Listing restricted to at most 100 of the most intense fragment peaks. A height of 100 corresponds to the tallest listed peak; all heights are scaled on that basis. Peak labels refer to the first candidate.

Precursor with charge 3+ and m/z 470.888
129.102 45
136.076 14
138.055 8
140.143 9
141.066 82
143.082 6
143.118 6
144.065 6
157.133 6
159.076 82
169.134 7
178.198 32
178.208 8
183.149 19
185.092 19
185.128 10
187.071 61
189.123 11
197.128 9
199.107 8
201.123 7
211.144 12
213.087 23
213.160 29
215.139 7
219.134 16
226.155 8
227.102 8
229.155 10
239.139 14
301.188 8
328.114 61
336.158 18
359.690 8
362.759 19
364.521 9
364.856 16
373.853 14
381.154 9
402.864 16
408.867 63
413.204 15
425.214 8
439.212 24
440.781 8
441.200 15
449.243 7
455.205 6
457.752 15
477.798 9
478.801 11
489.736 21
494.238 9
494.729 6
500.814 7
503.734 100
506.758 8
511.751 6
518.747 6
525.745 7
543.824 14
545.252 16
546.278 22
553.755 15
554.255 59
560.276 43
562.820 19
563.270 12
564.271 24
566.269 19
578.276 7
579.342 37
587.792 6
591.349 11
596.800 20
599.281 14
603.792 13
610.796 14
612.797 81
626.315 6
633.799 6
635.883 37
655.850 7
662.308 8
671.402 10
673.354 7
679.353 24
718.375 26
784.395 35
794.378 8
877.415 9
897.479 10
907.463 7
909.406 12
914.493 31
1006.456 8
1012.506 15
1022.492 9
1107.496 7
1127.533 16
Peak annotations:
- 159.08: a2
- 612.80: y12^2
- 408.87: y12^3
- 328.11: internal DPD
- 187.07: b2
- 784.40: y8
- 564.27: y11^2
- 219.13: y2
- 1127.53: y11
- 441.20: internal PDDL
- 1012.51: y10
- 599.28: y6
- 603.79: y12-H2O^2
- 897.48: y9
- 381.15: internal GGHE
- 506.76: y10^2
- 449.24: y9^2
- 201.12: y2-H2O
- 455.21: b10-NH3^2
- 626.32: internal PDDLGK
Likeliest peptide: ADPDDLGKGGHELS
Estimated confidence: near certain, 98%
Mods: none; Explained intensity: 30%; Bond coverage: 7 of 13

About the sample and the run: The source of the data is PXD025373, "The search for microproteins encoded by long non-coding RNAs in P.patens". Organism: Physcomitrium patens. Endogenous peptide extraction as described previously; LC-MS/MS on a Q Exactive HF. Sample details: material: gametophore; extract: endogenous peptides. The peptides were not produced by a protease digestion step. MS2 spectra: HCD, acquired on Q Exactive HF.